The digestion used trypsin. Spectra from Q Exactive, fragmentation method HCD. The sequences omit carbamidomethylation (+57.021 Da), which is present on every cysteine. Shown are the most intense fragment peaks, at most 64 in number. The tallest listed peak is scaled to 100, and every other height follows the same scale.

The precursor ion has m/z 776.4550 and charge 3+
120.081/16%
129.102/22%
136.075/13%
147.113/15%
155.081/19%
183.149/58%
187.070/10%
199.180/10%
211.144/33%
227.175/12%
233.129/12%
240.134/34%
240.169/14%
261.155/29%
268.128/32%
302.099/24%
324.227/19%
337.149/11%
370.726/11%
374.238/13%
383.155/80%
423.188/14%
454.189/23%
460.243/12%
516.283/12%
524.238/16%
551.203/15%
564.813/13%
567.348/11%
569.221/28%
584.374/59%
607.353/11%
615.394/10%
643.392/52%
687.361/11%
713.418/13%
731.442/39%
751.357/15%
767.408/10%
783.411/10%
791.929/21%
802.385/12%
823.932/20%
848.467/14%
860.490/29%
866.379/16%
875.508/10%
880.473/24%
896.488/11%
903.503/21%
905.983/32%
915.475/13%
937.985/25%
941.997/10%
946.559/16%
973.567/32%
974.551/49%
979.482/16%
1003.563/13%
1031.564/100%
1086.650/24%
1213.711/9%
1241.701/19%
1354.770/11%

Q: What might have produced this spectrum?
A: RPLYIPYAGPILLEFPLLNK (99%)

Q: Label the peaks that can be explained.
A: 120.08 -> imm F, 129.10 -> y(1)-H2O, 136.08 -> imm Y, 147.11 -> y(1), 155.08 -> internal-GP, 183.15 -> internal-PL-CO, 199.18 -> internal-IL-CO, 211.14 -> internal-PL, 227.18 -> internal-IL, 261.16 -> y(2), 324.23 -> internal-PIL, 370.73 -> b(6)^2, 374.24 -> y(3), 516.28 -> b(9)^2, 564.81 -> b(10)^2, 567.35 -> y(5)-NH3, 584.37 -> y(5), 615.39 -> a(5), 643.39 -> b(5), 713.42 -> internal-PILLEF, 731.44 -> y(6), 860.49 -> y(7), 875.51 -> a(7), 903.50 -> b(7), 973.57 -> y(8), 974.55 -> b(8), 1003.56 -> a(9), 1031.56 -> b(9), 1086.65 -> y(9), 1213.71 -> a(11), 1241.70 -> b(11), 1354.77 -> b(12)